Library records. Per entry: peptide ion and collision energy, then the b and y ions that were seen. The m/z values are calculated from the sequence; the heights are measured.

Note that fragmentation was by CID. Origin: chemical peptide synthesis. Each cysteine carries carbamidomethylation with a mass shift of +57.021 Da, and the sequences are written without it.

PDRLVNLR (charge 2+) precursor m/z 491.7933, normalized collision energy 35
808.468;7 <b7+>
695.383;5 <b6+>
614.398;14 <y5+>
581.341;4 <b5+>
501.314;6 <y4+>
482.272;11 <b4+>
443.267;5 <y7++>
404.737;1 <b7++>
402.246;4 <y3+>
385.753;100 <y6++>
369.188;6 <b3+>
348.195;1 <b6++>
288.203;2 <y2+>
213.087;1 <b2+>
175.119;6 <y1+>

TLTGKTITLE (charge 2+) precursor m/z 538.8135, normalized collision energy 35
929.567;18 <b9+>
862.488;100 <y8+>
816.483;11 <b8+>
761.440;14 <y7+>
715.435;14 <b7+>
704.419;1 <y6+>
602.351;3 <b6+>
576.324;3 <y5+>
501.303;4 <b5+>
488.290;3 <y9++>
465.287;7 <b9++>
431.748;8 <y8++>
362.192;4 <y3+>
316.187;4 <b3+>
261.145;5 <y2+>
215.139;23 <b2+>

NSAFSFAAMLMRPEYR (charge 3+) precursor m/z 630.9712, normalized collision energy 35
1237.618;1 <y10+>
1166.581;38 <y9+>
1095.544;19 <y8+>
1040.487;2 <b10+>
964.503;11 <y7+>
927.403;6 <b9+>
888.932;4 <y15++>
851.419;8 <y6+>
845.416;69 <y14++>
809.897;100 <y13++>
796.362;2 <b8+>
736.363;55 <y12++>
725.325;5 <b7+>
720.379;5 <y5+>
692.847;16 <y11++>
664.318;1 <b12++>
654.288;3 <b6+>
619.313;14 <y10++>
583.794;8 <y9++>
564.278;6 <y4+>
548.276;4 <y8++>
507.220;3 <b5+>
482.755;2 <y7++>
467.225;2 <y3+>
426.213;2 <y6++>
420.188;4 <b4+>
360.693;1 <y5++>
338.182;3 <y2+>
273.119;8 <b3+>
202.082;6 <b2+>

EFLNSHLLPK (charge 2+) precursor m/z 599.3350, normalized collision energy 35
1068.620;18 <y9+>
1051.557;5 <b9+>
954.504;100 <b8+>
921.552;26 <y8+>
841.420;31 <b7+>
808.468;49 <y7+>
728.336;4 <b6+>
694.425;27 <y6+>
607.393;10 <y5+>
534.814;25 <y9++>
526.282;4 <b9++>
504.245;3 <b4+>
477.756;2 <b8++>
470.334;19 <y4+>
461.279;37 <y8++>
421.214;2 <b7++>
404.737;8 <y7++>
390.202;4 <b3+>
364.672;2 <b6++>
357.250;33 <y3+>
347.716;7 <y6++>
277.118;14 <b2+>
244.166;88 <y2+>

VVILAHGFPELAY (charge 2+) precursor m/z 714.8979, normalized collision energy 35
1247.715;8 <b12+>
1230.652;1 <y11+>
1176.678;17 <b11+>
1117.568;2 <y10+>
1063.594;11 <b10+>
1004.484;1 <y9+>
934.551;1 <b9+>
837.498;53 <b8+>
624.361;100 <b12++>
615.830;4 <y11++>
592.298;37 <y5+>
588.842;36 <b11++>
532.300;5 <b10++>
366.202;2 <y3+>
253.118;4 <y2+>

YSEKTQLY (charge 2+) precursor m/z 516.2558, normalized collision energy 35
868.441;15 <y7+>
850.430;100 <b7+>
781.409;52 <y6+>
737.346;41 <b6+>
652.366;18 <y5+>
609.288;3 <b5+>
524.271;3 <y4+>
508.240;59 <b4+>
434.724;14 <y7++>
425.719;44 <b7++>
423.224;5 <y3+>
380.145;5 <b3+>
369.177;8 <b6++>
295.165;27 <y2+>
251.103;22 <b2+>
182.081;42 <y1+>

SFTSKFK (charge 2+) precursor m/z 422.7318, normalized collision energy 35
698.351;4 <b6+>
610.356;100 <y5+>
551.282;2 <b5+>
509.308;17 <y4+>
379.216;10 <y6++>
336.155;5 <b3+>
305.682;6 <y5++>
294.181;5 <y2+>
276.145;1 <b5++>
235.108;21 <b2+>
147.113;2 <y1+>

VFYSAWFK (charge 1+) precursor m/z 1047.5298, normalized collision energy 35
948.461;20 <y7+>
901.424;82 <b7+>
801.393;81 <y6+>
754.356;100 <b6+>
638.330;57 <y5+>
568.277;34 <b5+>
551.298;43 <y4+>
497.239;10 <b4+>
480.261;99 <y3+>
410.207;12 <b3+>
294.181;3 <y2+>

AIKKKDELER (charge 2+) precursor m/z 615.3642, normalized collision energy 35
1055.609;16 <b9+>
1045.600;11 <y8+>
926.567;4 <b8+>
917.505;74 <y7+>
813.483;8 <b7+>
789.410;83 <y6+>
684.440;27 <b6+>
661.315;49 <y5+>
579.846;13 <y9++>
569.413;19 <b5+>
546.288;49 <y4+>
528.308;9 <b9++>
523.304;100 <y8++>
459.256;15 <y7++>
441.318;11 <b4+>
417.246;11 <y3+>
313.223;3 <b3+>
304.162;3 <y2+>
285.210;1 <b5++>
185.128;3 <b2+>
175.119;4 <y1+>

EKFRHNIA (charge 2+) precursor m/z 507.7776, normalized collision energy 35
812.416;3 <b6+>
757.410;16 <y6+>
698.373;6 <b5+>
610.342;4 <y5+>
561.314;3 <b4+>
463.254;100 <b7++>
454.241;71 <y4+>
443.256;14 <y7++>
406.712;16 <b6++>
405.213;2 <b3+>
317.182;1 <y3+>
305.675;1 <y5++>
258.145;1 <b2+>
203.139;2 <y2+>

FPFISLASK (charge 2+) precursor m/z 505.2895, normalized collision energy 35
863.466;4 <b8+>
862.503;15 <y8+>
776.434;1 <b7+>
765.451;71 <y7+>
618.382;24 <y6+>
431.755;100 <y8++>
418.266;3 <y4+>
392.197;9 <b3+>
383.229;8 <y7++>
305.182;5 <y3+>
245.128;18 <b2+>
234.145;5 <y2+>

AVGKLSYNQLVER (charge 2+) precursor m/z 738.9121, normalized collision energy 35
1306.711;5 <y11+>
1302.705;7 <b12+>
1173.663;7 <b11+>
1121.595;72 <y9+>
1074.594;6 <b10+>
1008.511;100 <y8+>
961.510;4 <b9+>
921.479;28 <y7+>
833.452;3 <b8+>
758.416;20 <y6+>
719.409;8 <b7+>
703.394;11 <y12++>
653.859;62 <y11++>
651.856;2 <b12++>
644.373;8 <y5+>
625.349;17 <y10++>
561.301;2 <y9++>
556.345;8 <b6+>
516.314;9 <y4+>
504.759;1 <y8++>
469.313;25 <b5+>
461.243;4 <y7++>
417.229;1 <b8++>
403.230;8 <y3+>
356.229;7 <b4+>
304.162;8 <y2+>

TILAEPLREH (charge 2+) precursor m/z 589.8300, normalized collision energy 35
1023.583;17 <b9+>
964.521;29 <y8+>
894.541;6 <b8+>
851.437;41 <y7+>
780.400;35 <y6+>
738.440;2 <b7+>
651.357;100 <y5+>
625.356;1 <b6+>
554.305;4 <y4+>
539.306;6 <y9++>
528.303;11 <b5+>
512.295;2 <b9++>
482.764;71 <y8++>
441.220;5 <y3+>
426.222;8 <y7++>
399.260;9 <b4+>
390.704;3 <y6++>
328.223;12 <b3+>
326.182;7 <y5++>
285.119;2 <y2+>
215.139;14 <b2+>